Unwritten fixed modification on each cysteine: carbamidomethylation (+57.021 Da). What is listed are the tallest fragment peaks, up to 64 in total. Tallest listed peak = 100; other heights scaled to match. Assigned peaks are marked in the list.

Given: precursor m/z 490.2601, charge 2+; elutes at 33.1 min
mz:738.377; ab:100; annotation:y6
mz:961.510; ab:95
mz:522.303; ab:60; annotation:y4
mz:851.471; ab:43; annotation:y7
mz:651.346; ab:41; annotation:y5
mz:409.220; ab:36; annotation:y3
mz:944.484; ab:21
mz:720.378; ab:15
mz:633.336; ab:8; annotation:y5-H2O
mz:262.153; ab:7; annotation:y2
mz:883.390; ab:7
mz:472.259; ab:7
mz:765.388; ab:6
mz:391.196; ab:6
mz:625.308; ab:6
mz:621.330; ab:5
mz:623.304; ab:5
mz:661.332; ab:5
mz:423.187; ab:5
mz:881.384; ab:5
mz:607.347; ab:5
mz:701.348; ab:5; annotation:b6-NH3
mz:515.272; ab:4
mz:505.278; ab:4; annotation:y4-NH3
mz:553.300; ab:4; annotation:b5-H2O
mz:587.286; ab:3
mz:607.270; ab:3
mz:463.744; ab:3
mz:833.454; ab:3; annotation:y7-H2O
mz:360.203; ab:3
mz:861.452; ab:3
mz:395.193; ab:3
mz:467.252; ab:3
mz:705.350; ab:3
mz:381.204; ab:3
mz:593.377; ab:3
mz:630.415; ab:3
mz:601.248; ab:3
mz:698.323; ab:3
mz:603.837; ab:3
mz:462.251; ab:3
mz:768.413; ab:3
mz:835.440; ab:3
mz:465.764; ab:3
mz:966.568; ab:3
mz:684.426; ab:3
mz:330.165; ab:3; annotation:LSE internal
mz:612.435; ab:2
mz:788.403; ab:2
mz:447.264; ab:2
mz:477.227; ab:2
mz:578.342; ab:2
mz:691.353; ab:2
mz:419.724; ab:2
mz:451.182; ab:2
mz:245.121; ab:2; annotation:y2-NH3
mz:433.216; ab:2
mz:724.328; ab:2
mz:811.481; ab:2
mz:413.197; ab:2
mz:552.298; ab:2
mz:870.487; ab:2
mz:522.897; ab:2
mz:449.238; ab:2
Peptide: QLSELFSR
P(correct): 0.90
Competing matches: nothing close
Theoretical neutral mass: 978.5134 Da | Precursor error: -8.0 ppm | Intensity explained: 52% | Bonds covered: 6 of 7 | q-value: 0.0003 | Neutral mass: 978.506 Da | Order taken from the database: S7-R8

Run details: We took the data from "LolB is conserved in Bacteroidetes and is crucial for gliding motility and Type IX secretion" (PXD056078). This sample is of Flavobacterium johnsoniae origin. The proteins had been digested by trypsin. The data come from timsTOF Pro.